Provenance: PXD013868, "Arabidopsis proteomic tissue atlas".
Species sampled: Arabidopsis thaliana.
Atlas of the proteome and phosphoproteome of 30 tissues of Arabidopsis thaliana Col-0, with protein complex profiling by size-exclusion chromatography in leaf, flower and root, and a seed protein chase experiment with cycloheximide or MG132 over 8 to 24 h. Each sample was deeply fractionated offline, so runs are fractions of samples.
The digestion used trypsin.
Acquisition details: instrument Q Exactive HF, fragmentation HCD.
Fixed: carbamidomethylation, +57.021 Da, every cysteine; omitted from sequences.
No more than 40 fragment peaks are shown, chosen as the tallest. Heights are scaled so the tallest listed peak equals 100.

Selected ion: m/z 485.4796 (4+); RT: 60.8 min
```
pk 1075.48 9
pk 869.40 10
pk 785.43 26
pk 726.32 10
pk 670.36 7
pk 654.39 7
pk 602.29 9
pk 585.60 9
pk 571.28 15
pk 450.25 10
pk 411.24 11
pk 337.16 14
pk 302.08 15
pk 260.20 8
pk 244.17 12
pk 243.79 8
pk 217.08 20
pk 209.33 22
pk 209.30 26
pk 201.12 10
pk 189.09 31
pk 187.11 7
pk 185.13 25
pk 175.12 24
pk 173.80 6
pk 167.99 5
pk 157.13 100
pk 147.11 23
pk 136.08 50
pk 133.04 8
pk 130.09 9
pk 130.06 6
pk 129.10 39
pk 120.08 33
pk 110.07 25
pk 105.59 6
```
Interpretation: ALSEDGYKEFEVCHVR
Match probability: 0.90
Matched intensity: 61% | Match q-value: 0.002 | Observed mass: 1937.889 Da | Residues whose order the peaks leave open: A1-L2, S3-Y7, E9-E11, H14-V15
Interpreted peaks: imm. H 110.07, imm. F 120.08, imm. C(cam) 133.04, imm. Y 136.08, a2 157.13, y1 175.12, b2 185.13, SE-CO internal 189.09, LS internal 201.12, SE internal 217.08, a3 244.17, y3 411.24, y4 571.28, y14^3+ 585.60, y9^2+ 602.29, y5 670.36, y8 1075.48